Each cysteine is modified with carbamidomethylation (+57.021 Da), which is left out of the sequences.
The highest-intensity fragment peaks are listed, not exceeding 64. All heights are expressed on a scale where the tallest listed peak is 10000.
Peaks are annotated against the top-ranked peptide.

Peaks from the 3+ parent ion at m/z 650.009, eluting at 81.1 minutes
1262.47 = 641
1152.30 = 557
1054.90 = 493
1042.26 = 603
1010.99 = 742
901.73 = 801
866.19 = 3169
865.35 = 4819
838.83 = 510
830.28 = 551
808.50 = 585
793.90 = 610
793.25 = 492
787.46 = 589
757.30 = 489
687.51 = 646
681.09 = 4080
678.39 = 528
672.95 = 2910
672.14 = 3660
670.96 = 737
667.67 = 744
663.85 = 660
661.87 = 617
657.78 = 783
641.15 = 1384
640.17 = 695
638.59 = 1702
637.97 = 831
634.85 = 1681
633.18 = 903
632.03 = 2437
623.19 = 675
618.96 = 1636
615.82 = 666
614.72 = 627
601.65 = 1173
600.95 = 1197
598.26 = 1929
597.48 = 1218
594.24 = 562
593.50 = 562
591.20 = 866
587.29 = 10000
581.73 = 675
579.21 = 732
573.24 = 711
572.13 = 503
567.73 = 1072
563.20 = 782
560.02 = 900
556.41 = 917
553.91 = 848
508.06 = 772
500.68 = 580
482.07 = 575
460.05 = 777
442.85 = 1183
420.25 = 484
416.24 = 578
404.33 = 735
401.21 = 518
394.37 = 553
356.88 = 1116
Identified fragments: y6 = 587.29; y8 = 787.46; y10++ = 508.06; y12++ = 638.59; y17++ = 838.83; b5 = 416.24; b13 = 1262.47; b13++ = 632.03; b14++ = 681.09; b19++ = 901.73; b7-H2O = 598.26; b14-H2O++ = 672.14
Best hit: TVAGSSLGFNINTVPNTGAK - 90%
Modifications: none; Chemical formula: C84H138N24O29; Theoretical neutral mass: 1947.0062 Da; Matched intensity: 36%; Cleavages seen: 8 of 19; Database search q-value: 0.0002; Residues whose order the peaks leave open: T1-A3, G4-S5, S6-G8, F9-N10, I11-N12, P15-A19

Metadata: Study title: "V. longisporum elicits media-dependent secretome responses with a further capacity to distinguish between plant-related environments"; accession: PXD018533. Sample species: Verticillium longisporum. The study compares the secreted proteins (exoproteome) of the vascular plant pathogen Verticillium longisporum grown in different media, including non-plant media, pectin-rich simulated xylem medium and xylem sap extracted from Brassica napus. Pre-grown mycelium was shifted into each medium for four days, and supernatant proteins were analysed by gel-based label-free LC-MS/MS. The sample: strain: Vl43; material: culture supernatant (exoproteome); medium: simulated xylem medium; time: 4 days in test medium after 4 days pre-culture. Digest: trypsin. The measurements used LTQ Orbitrap Velos as the mass spectrometer and CID for fragmentation. Fragment masses are of low resolution, good to about 0.5 m/z.